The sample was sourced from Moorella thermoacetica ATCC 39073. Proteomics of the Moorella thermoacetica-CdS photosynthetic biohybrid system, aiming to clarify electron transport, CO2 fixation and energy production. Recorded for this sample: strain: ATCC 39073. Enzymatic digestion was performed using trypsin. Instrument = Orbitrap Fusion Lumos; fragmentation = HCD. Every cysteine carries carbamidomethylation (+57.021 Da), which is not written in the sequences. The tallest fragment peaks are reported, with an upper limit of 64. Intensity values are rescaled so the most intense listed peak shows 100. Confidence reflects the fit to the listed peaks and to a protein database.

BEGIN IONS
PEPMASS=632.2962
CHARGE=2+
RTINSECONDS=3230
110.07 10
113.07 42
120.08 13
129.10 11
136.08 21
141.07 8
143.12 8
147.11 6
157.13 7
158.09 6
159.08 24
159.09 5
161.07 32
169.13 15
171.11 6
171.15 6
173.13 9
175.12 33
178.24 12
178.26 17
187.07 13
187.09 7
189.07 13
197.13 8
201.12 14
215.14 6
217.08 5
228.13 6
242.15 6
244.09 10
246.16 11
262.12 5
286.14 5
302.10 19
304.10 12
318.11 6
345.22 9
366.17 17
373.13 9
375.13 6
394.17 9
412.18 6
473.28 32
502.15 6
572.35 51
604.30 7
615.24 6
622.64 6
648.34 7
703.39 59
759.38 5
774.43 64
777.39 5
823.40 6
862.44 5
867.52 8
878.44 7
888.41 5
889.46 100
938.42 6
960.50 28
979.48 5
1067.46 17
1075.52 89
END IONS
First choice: GMDADAMVQVAR, very high, 99%
Formula: C50H86N16O18S2 | Bond coverage: 10 of 11 | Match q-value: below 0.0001 | Protein: Serine hydroxymethyltransferase (glyA, Q2RFW7) | Protein positions: 369-380
Assignments: [(889.46, "y8"), (1075.52, "y10"), (774.43, "y7"), (703.39, "y6"), (572.35, "y5"), (175.12, "y1"), (161.07, "a2"), (473.28, "y4"), (960.50, "y9"), (159.08, "DA-CO internal"), (302.10, "DAD internal"), (189.07, "b2"), (187.07, "DA internal"), (304.10, "b3"), (246.16, "y2"), (373.13, "DADA internal"), (345.22, "y3"), (143.12, "VA-CO internal"), (228.13, "VQ internal"), (318.11, "MDA internal"), (171.11, "VA internal"), (158.09, "y1-NH3"), (375.13, "b4")]